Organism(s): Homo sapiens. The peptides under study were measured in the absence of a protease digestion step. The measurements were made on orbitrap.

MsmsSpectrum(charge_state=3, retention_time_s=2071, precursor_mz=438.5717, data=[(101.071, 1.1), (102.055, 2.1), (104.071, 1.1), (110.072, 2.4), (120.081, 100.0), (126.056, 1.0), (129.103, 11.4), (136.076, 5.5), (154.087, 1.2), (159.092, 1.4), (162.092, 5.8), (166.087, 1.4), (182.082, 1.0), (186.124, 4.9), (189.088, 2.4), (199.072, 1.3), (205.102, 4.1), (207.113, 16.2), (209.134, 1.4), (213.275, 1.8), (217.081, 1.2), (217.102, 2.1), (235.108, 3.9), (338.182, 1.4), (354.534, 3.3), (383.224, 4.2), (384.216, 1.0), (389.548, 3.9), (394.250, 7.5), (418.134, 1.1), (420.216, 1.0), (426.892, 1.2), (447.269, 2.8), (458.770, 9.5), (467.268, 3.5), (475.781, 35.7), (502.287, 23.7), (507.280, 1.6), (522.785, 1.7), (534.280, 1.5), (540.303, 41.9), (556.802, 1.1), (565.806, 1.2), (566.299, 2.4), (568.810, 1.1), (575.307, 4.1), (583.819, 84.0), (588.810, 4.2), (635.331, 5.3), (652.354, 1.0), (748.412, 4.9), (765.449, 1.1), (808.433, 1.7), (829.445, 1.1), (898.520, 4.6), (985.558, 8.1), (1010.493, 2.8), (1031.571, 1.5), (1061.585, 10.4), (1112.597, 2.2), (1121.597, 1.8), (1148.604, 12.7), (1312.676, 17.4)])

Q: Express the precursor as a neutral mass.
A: From (m/z − 1.00728) × 3 we get 1312.693 Da.

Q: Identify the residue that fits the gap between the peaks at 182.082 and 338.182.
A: The gap is 156.100, which matches arginine (R), residue mass 156.101.

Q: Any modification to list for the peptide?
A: No modifications to list.

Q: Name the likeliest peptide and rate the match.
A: FSEGKITGRRY
Posterior probability: 99%

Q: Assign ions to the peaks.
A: 182.082 = y1, 338.182 = y2, 652.354 = y5, 383.224 = y6 2+, 447.269 = y7 2+, 475.781 = y8 2+, 540.303 = y9 2+, 583.819 = y10 2+, 389.548 = y10 3+, 235.108 = b2, 534.280 = y4-NH3, 635.331 = y5-NH3, 748.412 = y6-NH3, 467.268 = y8-NH3 2+, 1061.585 = y9-H2O, 575.307 = y10-NH3 2+, 207.113 = a2, 186.124 = internal GK, 189.088 = internal SE-CO, 199.072 = internal SE-H2O, 217.081 = internal SE, 102.055 = Imm-E, 120.081 = Imm-F, 136.076 = Imm-Y